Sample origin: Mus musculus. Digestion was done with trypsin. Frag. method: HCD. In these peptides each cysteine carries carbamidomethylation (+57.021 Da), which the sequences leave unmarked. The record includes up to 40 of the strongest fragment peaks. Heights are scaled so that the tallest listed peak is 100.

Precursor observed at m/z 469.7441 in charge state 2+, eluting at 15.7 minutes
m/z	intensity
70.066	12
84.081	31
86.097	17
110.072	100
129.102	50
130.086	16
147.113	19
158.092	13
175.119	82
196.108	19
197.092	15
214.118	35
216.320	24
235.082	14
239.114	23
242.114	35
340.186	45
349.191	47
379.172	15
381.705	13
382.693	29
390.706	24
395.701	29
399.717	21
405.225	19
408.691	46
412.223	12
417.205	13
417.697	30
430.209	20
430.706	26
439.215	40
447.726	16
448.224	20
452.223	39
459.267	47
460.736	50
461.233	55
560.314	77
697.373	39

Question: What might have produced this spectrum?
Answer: (+26.02)-NTHTGQVR
How sure: fairly high, 85%

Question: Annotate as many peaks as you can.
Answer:
* 110.072 = imm(H)
* 175.119 = y1
* 560.314 = y5
* 461.233 = p-NH3(2+)
* 460.736 = p-H2O(2+)
* 349.191 = y6(2+)
* 459.267 = y4
* 340.186 = y6-H2O(2+)
* 697.373 = y6
* 214.118 = a2
* 242.114 = b2
* 382.693 = b7(2+)
* 390.706 = y7-H2O(2+)
* 239.114 = TH internal
* 399.717 = y7(2+)
* 379.172 = b3
* 158.092 = y1-NH3

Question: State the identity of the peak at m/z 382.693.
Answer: m/z: 382.693 | Ion: b7(2+) | Description: the first 7 residues (NTHTGQV), charge 2+